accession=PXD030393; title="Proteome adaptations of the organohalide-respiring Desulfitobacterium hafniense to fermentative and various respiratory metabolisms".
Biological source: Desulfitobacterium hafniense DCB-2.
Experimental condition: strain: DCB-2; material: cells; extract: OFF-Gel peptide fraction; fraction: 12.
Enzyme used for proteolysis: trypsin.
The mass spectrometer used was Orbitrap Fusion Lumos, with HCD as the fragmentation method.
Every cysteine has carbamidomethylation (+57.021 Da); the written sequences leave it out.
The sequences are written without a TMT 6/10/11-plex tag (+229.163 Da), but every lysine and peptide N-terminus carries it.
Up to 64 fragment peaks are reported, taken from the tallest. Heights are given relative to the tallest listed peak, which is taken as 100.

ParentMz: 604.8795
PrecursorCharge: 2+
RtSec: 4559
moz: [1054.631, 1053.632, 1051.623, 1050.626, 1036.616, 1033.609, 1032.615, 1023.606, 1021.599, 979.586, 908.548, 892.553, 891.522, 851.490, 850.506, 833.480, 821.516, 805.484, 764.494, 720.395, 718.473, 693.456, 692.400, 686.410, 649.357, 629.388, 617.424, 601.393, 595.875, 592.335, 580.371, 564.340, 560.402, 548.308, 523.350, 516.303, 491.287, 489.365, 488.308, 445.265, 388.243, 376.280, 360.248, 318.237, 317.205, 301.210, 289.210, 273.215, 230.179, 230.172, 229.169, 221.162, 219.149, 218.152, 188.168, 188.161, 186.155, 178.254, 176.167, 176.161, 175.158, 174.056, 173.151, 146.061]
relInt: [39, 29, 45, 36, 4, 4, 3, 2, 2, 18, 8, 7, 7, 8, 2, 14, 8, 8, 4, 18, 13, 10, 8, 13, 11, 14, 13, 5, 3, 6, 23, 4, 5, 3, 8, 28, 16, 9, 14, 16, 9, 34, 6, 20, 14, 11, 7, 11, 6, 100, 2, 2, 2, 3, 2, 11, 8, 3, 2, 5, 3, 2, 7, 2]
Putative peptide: SAGALGFK
Est. probability: 99%
Modifications: only the fixed ones
Molecular formula: C50[13C]8H95N11[15N]2O14
Calculated mass: 1207.7331 Da
Share of listed intensity explained: 46%
Backbone bonds with an ion: 7 of 7
Protein match: Small ribosomal subunit protein uS11 (rpsK, B8G1Z2)
Position in protein: 46-53
Species: Desulfitobacterium hafniense
Termini: one end was not made by the enzyme
Matched peaks: 376.280 = y1; 523.350 = y2; 580.371 = y3; 693.456 = y4; 764.494 = y5; 821.516 = y6; 892.553 = y7; 317.205 = b1; 388.243 = b2; 445.265 = b3; 516.303 = b4; 629.388 = b5; 686.410 = b6; 833.480 = b7; 289.210 = a1; 360.248 = a2; 488.308 = a4; 601.393 = a5; 805.484 = a7; 595.875 = prec-H2O(2+); 230.172 = intact tag